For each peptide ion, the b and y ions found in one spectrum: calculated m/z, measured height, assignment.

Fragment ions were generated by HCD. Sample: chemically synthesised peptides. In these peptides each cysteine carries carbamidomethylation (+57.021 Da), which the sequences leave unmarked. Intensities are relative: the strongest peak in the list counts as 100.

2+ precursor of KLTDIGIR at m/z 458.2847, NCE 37
(458.309 | 100) y4
(674.383 | 69) y6
(787.467 | 51) y7
(175.119 | 27) y1
(573.336 | 16) y5
(345.224 | 10) y3
(242.186 | 6) b2
(288.203 | 2) y2
(371.229 | 1) b7^2

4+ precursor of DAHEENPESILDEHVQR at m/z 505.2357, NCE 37
(696.258 | 100) b6
(783.374 | 78) y6
(896.458 | 73) y7
(448.733 | 58) y7^2
(582.215 | 53) b5
(668.347 | 52) y5
(324.130 | 50) b3
(402.246 | 46) y3
(539.305 | 42) y4
(175.119 | 37) y1
(453.173 | 37) b4
(303.178 | 35) y2
(392.191 | 27) y6^2
(270.156 | 23) y4^2
(334.677 | 17) y5^2
(548.791 | 16) y9^2
(397.159 | 5) b7^2
(441.561 | 5) y11^3
(1009.543 | 5) y8
(348.633 | 4) b6^2
(409.211 | 4) y10^3
(613.312 | 4) y10^2
(1096.575 | 4) y9

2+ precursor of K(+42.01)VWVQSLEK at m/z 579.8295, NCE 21
(889.478 | 100) y7
(270.181 | 51) b2
(703.398 | 18) y6
(456.261 | 13) b3
(604.330 | 13) y5
(555.329 | 7) b4
(476.271 | 6) y4
(988.546 | 6) y8
(147.113 | 4) y1
(276.155 | 4) y2
(683.388 | 3) b5
(1012.546 | 3) b8
(445.243 | 2) y7^2
(389.239 | 1) y3
(883.504 | 1) b7

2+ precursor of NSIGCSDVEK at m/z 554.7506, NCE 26
(794.335 | 100) y7
(907.419 | 33) y8
(202.082 | 23) b2
(315.166 | 16) b3
(737.313 | 10) y6
(454.213 | 9) y8^2
(577.283 | 6) y5
(497.729 | 4) y9^2
(147.113 | 3) y1
(994.451 | 3) y9
(276.155 | 2) y2
(372.188 | 2) b4
(375.224 | 2) y3
(490.251 | 2) y4

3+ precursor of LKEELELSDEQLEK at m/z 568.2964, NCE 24
(848.400 | 100) y7
(742.398 | 82) b6
(761.368 | 53) y6
(481.245 | 28) y8^2
(424.703 | 26) y7^2
(371.703 | 22) b6^2
(961.484 | 22) y8
(855.482 | 21) b7
(646.341 | 19) y5
(428.245 | 18) b7^2
(613.356 | 15) b5
(147.113 | 13) y1
(471.761 | 12) b8^2
(276.155 | 9) y2
(389.239 | 8) y3
(517.298 | 8) y4
(500.271 | 7) b4
(529.274 | 7) b9^2
(381.187 | 6) y6^2
(795.399 | 6) y13^2
(242.186 | 5) b2
(307.181 | 4) b5^2
(778.888 | 4) b13^2
(657.825 | 3) b11^2
(942.514 | 3) b8
(371.229 | 1) b3
(545.767 | 1) y9^2
(593.796 | 1) b10^2
(602.309 | 1) y10^2
(1090.526 | 1) y9
(1314.642 | 1) b11

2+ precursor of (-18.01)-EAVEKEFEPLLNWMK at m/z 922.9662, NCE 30
(901.496 | 100) y7
(944.436 | 48) b8
(578.276 | 45) y4
(668.325 | 45) b6
(1306.650 | 43) y10
(278.153 | 42) y2
(464.233 | 35) y3
(147.113 | 34) y1
(717.876 | 28) y11^2
(1177.607 | 28) y9
(691.360 | 27) y5
(282.145 | 23) b3
(1381.700 | 21) b12
(1267.657 | 20) b11
(539.282 | 19) b5
(1030.539 | 19) y8
(815.393 | 14) b7
(782.397 | 13) y12^2
(634.332 | 11) b11^2

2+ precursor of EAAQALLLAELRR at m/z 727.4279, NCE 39
(175.119 | 100) y1
(201.087 | 56) b2
(662.907 | 33) y12^2
(757.468 | 30) y6
(870.552 | 28) y7
(444.304 | 27) y3
(471.220 | 26) b5
(1054.673 | 23) y9
(272.124 | 21) b3
(983.636 | 21) y8
(644.384 | 20) y5
(400.183 | 17) b4
(591.870 | 16) y10^2
(584.304 | 13) b6
(1279.737 | 13) b12
(435.780 | 12) y7^2
(492.322 | 11) y8^2
(527.840 | 11) y9^2
(573.347 | 9) y4
(1182.732 | 4) y10